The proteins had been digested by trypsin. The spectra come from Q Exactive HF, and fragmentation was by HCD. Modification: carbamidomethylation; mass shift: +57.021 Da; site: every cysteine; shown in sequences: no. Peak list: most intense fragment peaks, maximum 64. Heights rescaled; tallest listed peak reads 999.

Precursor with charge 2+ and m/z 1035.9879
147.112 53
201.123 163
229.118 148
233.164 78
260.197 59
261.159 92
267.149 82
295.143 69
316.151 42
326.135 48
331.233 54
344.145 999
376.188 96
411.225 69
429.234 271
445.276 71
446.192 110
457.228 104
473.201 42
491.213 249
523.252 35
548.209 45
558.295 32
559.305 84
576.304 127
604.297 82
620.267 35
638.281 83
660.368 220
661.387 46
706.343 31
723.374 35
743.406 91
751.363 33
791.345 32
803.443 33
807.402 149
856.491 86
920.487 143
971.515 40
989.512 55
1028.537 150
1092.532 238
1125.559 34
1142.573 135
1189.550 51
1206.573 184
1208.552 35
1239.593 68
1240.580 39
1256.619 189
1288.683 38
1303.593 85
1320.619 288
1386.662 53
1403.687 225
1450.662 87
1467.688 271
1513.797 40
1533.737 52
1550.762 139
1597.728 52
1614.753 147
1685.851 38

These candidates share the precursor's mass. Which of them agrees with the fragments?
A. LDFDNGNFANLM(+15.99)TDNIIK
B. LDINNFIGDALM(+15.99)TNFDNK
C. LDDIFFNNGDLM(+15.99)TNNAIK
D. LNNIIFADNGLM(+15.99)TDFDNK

Which one? C, LDDIFFNNGDLM(+15.99)TNNAIK.

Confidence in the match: confident, 99%
Peak annotations: 147.11 (y1); 201.12 (a2); 229.12 (b2); 233.16 (int. IF-CO); 260.20 (y2); 261.16 (int. IF); 267.15 (int. FF-CO); 295.14 (int. FF); 316.15 (a3); 326.14 (b3-H2O); 331.23 (y3); 344.15 (b3); 376.19 (int. DIF); 429.23 (a4); 445.28 (y4); 457.23 (b4); 491.21 (int. DDIF); 523.25 (int. DIFF); 576.30 (a5); 604.30 (b5); 660.37 (y6); 723.37 (a6); 743.41 (y7-CH4SO); 751.36 (b6); 807.40 (y7); 856.49 (y8-CH4SO); 920.49 (y8); 971.52 (y9-CH4SO); 1028.54 (y10-CH4SO); 1092.53 (y10); 1142.57 (y11-CH4SO); 1189.55 (y11-NH3); 1206.57 (y11); 1256.62 (y12-CH4SO); 1303.59 (y12-NH3); 1320.62 (y12); 1403.69 (y13-CH4SO); 1450.66 (y13-NH3); 1467.69 (y13); 1550.76 (y14-CH4SO); 1597.73 (y14-NH3); 1614.75 (y14)